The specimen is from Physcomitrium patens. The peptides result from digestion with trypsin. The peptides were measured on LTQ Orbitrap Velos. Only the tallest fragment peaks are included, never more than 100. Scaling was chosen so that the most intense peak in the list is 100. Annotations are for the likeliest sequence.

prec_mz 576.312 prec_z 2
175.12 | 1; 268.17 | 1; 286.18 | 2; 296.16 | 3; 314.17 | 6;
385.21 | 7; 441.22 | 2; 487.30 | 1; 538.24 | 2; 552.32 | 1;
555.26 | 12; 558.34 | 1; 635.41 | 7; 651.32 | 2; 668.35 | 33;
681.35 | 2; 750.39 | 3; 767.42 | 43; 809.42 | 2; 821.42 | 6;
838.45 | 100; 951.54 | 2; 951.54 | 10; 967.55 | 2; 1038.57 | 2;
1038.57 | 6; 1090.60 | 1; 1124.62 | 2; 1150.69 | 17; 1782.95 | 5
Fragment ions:
175.12 → y1
286.18 → a3
296.16 → b3-H2O
314.17 → b3
385.21 → b4
441.22 → y3
538.24 → y4-NH3
555.26 → y4
651.32 → y5-NH3
668.35 → y5
750.39 → y6-NH3
767.42 → y6
821.42 → y7-NH3
838.45 → y7
951.54 → y8
1038.57 → y9
Candidate peptides:
1. [+42.0106]-ASIAVLNHER (99%)
Mods: acetylation on the N-terminus; Calculated monoisotopic mass: 1150.6095 Da; Intensity explained: 81%; Cleavages seen: 8 of 9; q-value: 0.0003